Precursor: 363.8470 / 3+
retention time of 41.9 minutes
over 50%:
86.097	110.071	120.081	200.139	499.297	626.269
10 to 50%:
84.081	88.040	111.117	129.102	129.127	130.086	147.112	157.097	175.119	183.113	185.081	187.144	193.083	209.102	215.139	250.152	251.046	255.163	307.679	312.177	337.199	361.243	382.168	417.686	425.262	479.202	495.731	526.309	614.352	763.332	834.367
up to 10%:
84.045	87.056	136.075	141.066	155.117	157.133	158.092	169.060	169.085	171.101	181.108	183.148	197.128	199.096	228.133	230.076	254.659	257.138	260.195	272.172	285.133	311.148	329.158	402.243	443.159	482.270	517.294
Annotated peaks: 110.071 -> H immonium, 120.081 -> F immonium, 129.102 -> a2, 157.097 -> b2, 158.092 -> y1-NH3, 175.119 -> y1, 228.133 -> int(GVA), 382.168 -> y6++, 417.686 -> y7++, 479.202 -> y4, 495.731 -> y9++, 626.269 -> y5, 763.332 -> y6, 834.367 -> y7
Best candidate: VGVAHFGSC[+57.0215]R (near certain, 99%)
Modifications: carbamidomethylation on C9
Calculated mass: 1088.5185 Da
Explained intensity: 38%
Protein match: LLGL scribble cell polarity complex component 2 (Llgl2, Q3TJ91)
Position in protein: 848-857
Order not fixed by the main ion series: G7-C9

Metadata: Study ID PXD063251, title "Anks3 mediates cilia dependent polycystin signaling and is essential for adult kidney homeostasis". Sample origin: Mus musculus. Recorded for this sample: strain: Pkd1 flox/flox; Pax8rtTA; TetOCre; material: primary kidney cell culture; extract: anti-Anks3 immunoprecipitate, 75 kDa gel band. Proteins were subjected to digestion with trypsin. The instrument was Q Exactive Plus.